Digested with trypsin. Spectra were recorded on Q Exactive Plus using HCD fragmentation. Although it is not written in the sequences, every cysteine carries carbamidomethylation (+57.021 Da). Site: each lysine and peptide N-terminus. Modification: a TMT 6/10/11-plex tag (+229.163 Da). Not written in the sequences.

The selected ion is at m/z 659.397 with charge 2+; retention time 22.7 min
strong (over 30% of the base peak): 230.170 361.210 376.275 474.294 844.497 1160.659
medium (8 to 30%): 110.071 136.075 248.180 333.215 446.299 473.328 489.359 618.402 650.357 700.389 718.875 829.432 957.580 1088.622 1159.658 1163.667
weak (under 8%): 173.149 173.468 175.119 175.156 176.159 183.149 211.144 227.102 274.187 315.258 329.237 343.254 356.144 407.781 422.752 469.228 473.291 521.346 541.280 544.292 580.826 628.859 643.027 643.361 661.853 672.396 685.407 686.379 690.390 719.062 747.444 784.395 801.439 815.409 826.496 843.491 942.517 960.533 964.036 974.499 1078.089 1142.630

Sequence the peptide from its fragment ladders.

The precursor appears at m/z 659.397 with charge 2+; its neutral mass is 1316.779 Da.

Start at 19.018 (water plus a proton) and follow the y series from the C-terminus:
y1 376.275: +357.257 = K(+229.16)
y2 489.359: +113.084 = L/I
y3 618.402: +129.043 = E
y4 747.444: +129.042 = E
y5 844.497: +97.053 = P
y6 957.580: +113.083 = L/I
Remaining mass between the last y ion and MH+: 360.21 = M with the terminal +229.16

b series (read from the N-terminus; start 1.007, a proton):
b1 361.210: +360.203 = M with the terminal +229.16
b2 474.294: +113.084 = L/I
b4 700.389: +226.095 = tentatively E + P, order unknown
b5 829.432: +129.043 = E
b6 942.517: +113.085 = L/I
Taking water and the last b ion from MH+ leaves 357.26 = K(+229.16)

The matched peptide reads MLPEEIK and has a calculated mass of 1316.778 Da. These steps cannot tell L from I.

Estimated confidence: firm
Assignments: 183.15: int. LP-CO, 211.14: int. LP, 227.10: int. PE, 230.17: intact tag, 333.22: a1+, 356.14: int. PEE, 361.21: b1+, 376.28: y1+, 422.75: y5++, 446.30: a2+, 469.23: int. LPEE, 474.29: b2+, 489.36: y2+, 618.40: y3+, 672.40: a4+, 700.39: b4+, 747.44: y4+, 801.44: a5+, 829.43: b5+, 844.50: y5+, 942.52: b6+, 957.58: y6+